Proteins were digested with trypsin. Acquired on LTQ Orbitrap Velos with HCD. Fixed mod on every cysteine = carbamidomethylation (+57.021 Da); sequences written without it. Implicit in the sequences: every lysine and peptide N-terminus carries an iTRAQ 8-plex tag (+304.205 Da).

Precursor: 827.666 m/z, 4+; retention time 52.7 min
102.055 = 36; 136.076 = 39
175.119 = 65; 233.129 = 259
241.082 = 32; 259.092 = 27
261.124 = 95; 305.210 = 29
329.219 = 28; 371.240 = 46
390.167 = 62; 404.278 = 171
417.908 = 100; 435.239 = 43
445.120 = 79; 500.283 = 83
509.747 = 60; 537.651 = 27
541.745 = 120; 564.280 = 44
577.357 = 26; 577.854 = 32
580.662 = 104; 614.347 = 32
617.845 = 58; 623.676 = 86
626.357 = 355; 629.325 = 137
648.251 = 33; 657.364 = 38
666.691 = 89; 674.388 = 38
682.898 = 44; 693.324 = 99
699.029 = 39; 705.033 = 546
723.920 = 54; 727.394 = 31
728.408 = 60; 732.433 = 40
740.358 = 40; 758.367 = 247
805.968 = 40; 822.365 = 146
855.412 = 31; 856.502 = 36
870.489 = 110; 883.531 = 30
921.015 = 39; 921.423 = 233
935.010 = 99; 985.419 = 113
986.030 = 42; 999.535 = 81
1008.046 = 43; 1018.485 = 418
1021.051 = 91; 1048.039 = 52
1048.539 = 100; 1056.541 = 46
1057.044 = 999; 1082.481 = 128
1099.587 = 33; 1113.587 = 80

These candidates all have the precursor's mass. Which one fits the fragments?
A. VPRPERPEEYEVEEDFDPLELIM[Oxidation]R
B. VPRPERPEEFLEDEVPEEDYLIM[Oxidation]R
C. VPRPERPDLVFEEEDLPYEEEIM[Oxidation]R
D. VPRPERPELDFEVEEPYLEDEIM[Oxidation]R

C = VPRPERPDLVFEEEDLPYEEEIM[Oxidation]R. Matching the b and y ions to the spectrum gives 5 for A, 5 for B, 26 for C and 11 for D.

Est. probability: 99%
Ion assignments:
* 102.055 = E immonium
* 136.076 = Y immonium
* 175.119 = y(1)
* 233.129 = internal PY-CO
* 241.082 = internal EE-H2O
* 259.092 = internal EE
* 261.124 = internal PY
* 305.210 = whole tag
* 329.219 = b(3)^2
* 371.240 = y(3)-CH4SO
* 390.167 = internal PYE
* 404.278 = b(1)
* 417.908 = b(8)^3
* 435.239 = y(3)
* 500.283 = y(4)-CH4SO
* 509.747 = y(8)-CH4SO^2
* 537.651 = b(11)^3
* 541.745 = y(8)^2
* 564.280 = y(4)
* 580.662 = b(12)^3
* 617.845 = b(8)-NH3^2
* 623.676 = b(13)^3
* 626.357 = b(8)^2
* 629.325 = y(5)-CH4SO
* 648.251 = internal PYEEE
* 666.691 = b(14)^3
* 674.388 = b(9)-NH3^2
* 682.898 = b(9)^2
* 693.324 = y(5)
* 705.033 = b(15)^3
* 723.920 = b(10)-NH3^2
* 732.433 = b(10)^2
* 758.367 = y(6)-CH4SO
* 805.968 = b(11)^2
* 822.365 = y(6)
* 870.489 = b(12)^2
* 883.531 = b(5)
* 921.423 = y(7)-CH4SO
* 935.010 = b(13)^2
* 985.419 = y(7)
* 999.535 = b(14)^2
* 1018.485 = y(8)-CH4SO
* 1048.039 = b(15)-H2O^2
* 1048.539 = b(15)-NH3^2
* 1057.044 = b(15)^2
* 1082.481 = y(8)
* 1113.587 = b(16)^2